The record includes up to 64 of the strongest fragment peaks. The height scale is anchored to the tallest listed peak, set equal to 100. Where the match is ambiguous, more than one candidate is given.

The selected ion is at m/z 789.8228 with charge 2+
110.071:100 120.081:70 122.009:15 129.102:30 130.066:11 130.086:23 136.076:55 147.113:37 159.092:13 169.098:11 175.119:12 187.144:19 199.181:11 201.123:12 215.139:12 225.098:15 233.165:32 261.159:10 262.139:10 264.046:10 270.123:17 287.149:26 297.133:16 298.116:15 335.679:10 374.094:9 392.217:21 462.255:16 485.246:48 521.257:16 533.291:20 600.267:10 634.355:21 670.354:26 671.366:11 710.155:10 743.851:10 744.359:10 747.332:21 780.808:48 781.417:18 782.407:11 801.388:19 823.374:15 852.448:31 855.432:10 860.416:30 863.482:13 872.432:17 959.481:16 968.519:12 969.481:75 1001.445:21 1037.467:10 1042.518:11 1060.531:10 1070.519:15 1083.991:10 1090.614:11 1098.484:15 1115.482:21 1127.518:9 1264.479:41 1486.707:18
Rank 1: QWC(+45.99)NC(+45.99)AFLESSAK, probability 90%
Cleavages seen: 8 of 12; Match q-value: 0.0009; Measured neutral mass: 1577.631 Da; Order not shown by the fragments: Q1-W2, F7-L8, S10-A12
Interpreted peaks:
  147.113 y1
  392.217 y4
  521.257 y5
  781.417 y7
  852.448 y8
  1001.445 y9
  1115.482 y10
  1264.479 y11
  129.102 y1-H2O
  130.086 y1-NH3
  201.123 y2-NH3
  297.133 b2-H2O
  298.116 b2-NH3
  710.155 b5-NH3
  287.149 a2
  780.808 p-H2O++
  120.081 immonium F
  159.092 immonium W

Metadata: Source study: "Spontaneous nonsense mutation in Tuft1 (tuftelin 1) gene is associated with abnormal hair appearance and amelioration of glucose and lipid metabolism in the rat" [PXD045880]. Species sampled: Rattus norvegicus. Conditions of this sample: strain: BXH6 recombinant inbred; material: liver; genotype: wild type. Digestion enzyme: trypsin. Instrument used: Orbitrap Exploris 480. Fragmentation used: HCD.